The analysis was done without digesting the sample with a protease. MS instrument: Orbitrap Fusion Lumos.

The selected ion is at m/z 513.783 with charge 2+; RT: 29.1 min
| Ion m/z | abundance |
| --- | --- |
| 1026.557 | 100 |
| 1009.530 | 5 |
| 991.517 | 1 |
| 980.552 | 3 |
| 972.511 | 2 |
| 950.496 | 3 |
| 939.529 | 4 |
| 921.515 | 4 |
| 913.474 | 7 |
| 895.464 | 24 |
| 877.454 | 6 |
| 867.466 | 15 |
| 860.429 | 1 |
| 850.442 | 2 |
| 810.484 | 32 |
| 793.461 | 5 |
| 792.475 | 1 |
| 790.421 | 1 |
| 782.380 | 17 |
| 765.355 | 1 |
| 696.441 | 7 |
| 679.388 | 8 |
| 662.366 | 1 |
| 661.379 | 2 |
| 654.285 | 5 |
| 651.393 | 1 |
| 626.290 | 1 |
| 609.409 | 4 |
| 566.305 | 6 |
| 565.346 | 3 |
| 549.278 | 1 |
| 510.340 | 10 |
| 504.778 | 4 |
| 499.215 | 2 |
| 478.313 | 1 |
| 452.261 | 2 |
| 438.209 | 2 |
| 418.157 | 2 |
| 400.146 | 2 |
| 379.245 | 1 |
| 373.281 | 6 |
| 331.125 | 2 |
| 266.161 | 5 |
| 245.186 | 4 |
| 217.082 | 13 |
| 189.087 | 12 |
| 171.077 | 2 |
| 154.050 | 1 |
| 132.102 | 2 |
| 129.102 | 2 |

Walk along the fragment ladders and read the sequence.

Precursor m/z 513.783, charge 2+, neutral mass 1025.551 Da.

y ions: C-terminus first, starting mass water plus a proton (19.018):
y1 132.102: +113.084 = L/I
y2 245.186: +113.084 = L/I
y3 373.281: +128.095 = K
y4 510.340: +137.059 = H
y5 609.409: +99.069 = V
y6 696.441: +87.032 = S
y7 810.484: +114.043 = N
y8 939.529: +129.045 = E
Final y -> MH+: 87.03 = S

b-ion ladder, read starting at the N-terminus, from a single proton (1.007):
b2 217.082: +216.075 = maybe C + L/I, or D + T, or E + S; order not shown
b3 331.125: +114.043 = N
b4 418.157: +87.032 = S
b6 654.285: +236.128 = maybe H + V; order not shown
b7 782.380: +128.095 = K
b8 895.464: +113.084 = L/I
How far from the last b ion to MH+ minus water? 113.08 = L/I

Answer: the peptide is SENSVHKLL, with calculated mass 1025.551 Da. The masses do not tell L from I, so that choice is not read from the ladders.

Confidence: high, 99%
Fragment assignments: 132.102 y1+, 189.087 a2+, 217.082 b2+, 245.186 y2+, 266.161 int. HK, 331.125 b3+, 373.281 y3+, 379.245 int. HKL, 400.146 b4-H2O+, 418.157 b4+, 438.209 int. NSVH, 452.261 int. SVHK, 478.313 int. VHKL, 499.215 b5-H2O+, 504.778 precursor-H2O++, 510.340 y4+, 609.409 y5+, 626.290 a6+, 654.285 b6+, 696.441 y6+, 765.355 b7-NH3+, 782.380 b7+, 792.475 y7-H2O+, 793.461 y7-NH3+, 810.484 y7+, 867.466 a8+, 877.454 b8-H2O+, 895.464 b8+, 921.515 y8-H2O+, 939.529 y8+, 1026.557 precursor+